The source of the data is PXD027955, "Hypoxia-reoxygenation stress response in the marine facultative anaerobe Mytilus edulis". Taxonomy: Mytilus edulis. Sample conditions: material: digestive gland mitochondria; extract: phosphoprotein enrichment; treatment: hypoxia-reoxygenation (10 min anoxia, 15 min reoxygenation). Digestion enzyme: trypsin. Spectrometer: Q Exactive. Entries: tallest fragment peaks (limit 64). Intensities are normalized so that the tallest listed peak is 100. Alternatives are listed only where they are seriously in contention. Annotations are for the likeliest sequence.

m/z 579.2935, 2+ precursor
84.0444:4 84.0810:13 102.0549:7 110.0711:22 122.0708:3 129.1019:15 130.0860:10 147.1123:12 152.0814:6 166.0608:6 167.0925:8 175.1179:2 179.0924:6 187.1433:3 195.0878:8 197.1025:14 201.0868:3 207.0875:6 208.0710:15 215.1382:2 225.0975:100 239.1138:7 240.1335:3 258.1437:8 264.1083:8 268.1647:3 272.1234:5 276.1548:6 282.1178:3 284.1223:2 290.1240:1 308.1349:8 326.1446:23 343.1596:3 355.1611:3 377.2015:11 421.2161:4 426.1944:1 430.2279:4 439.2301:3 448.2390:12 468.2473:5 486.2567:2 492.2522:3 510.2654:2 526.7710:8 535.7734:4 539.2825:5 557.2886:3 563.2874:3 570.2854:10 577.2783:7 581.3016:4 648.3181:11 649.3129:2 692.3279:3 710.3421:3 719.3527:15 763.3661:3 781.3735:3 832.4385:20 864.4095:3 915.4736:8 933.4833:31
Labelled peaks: 147.11 (y1), 276.15 (y2), 377.20 (y3), 448.24 (y4), 577.28 (y5), 648.32 (y6), 719.35 (y7), 832.44 (y8), 933.48 (y9), 535.77 (y10^2+), 225.10 (b2), 326.14 (b3), 439.23 (b4), 510.27 (b5), 581.30 (b6), 710.34 (b7), 781.37 (b8), 129.10 (y1-H2O), 130.09 (y1-NH3), 258.14 (y2-H2O), 430.23 (y4-H2O), 915.47 (y9-H2O), 526.77 (y10-H2O^2+), 207.09 (b2-H2O), 308.13 (b3-H2O), 421.22 (b4-H2O), 492.25 (b5-H2O), 563.29 (b6-H2O), 692.33 (b7-H2O), 763.37 (b8-H2O), 864.41 (b9-H2O), 197.10 (a2), 570.29 (precursor-H2O^2+), 187.14 (TL-CO internal), 201.09 (AE internal), 215.14 (TL internal), 239.11 (HT internal), 272.12 (AAE internal), 343.16 (AAEA internal), 84.04 (immonium E-H2O), 84.08 (immonium K-NH3), 102.05 (immonium E), 110.07 (immonium H)
Sequence: SHTLAAEATEK
Confidence: 99%
Not ruled out: nothing close
Elemental formula: C48H80N14O19
Calculated monoisotopic mass: 1156.5724 Da
Error: +0.0 ppm
Share of listed intensity explained: 83%
Backbone bonds with an ion: 10 of 10
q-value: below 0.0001
Protein: acetyl-CoA C-acyltransferase (MEDL_21777, A0A8S3RL88)
Neutral mass: 1156.572 Da